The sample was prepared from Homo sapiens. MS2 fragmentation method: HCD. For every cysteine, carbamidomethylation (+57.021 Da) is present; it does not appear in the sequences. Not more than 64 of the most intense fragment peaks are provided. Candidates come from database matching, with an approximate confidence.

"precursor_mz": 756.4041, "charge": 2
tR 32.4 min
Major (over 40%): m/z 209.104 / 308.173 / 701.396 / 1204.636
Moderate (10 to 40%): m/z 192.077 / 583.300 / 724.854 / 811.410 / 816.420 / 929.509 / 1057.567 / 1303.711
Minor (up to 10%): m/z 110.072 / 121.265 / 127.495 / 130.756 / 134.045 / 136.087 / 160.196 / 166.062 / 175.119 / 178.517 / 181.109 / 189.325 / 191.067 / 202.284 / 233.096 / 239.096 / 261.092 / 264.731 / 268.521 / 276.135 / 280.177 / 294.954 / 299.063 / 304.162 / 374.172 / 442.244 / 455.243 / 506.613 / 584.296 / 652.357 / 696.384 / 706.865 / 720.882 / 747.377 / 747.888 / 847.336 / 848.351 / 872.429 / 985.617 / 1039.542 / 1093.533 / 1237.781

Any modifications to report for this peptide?
Nope.

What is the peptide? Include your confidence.
AHVFQIDPNTKKN 0.99

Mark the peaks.
701.396 y6
816.420 y7
929.509 y8
1057.567 y9
1204.636 y10
1303.711 y11
652.357 y11^2
720.882 y12^2
209.104 b2
308.173 b3
455.243 b4
583.300 b5
696.384 b6
811.410 b7
181.109 a2
280.177 a3
747.888 prec-NH3^2
276.135 int. FQ
110.072 Imm-H

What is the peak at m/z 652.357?
The peak at m/z 652.357 is assigned to y11^2, which represents the last 11 residues (VFQIDPNTKKN), charge 2+.

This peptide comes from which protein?
Homer protein homolog 1 (HOMER1, Q86YM7), residues 11 to 23; number of other genes with the same peptide: 1.

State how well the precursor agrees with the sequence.
The m/z calculates to 756.4019, so the error is +2.9 ppm.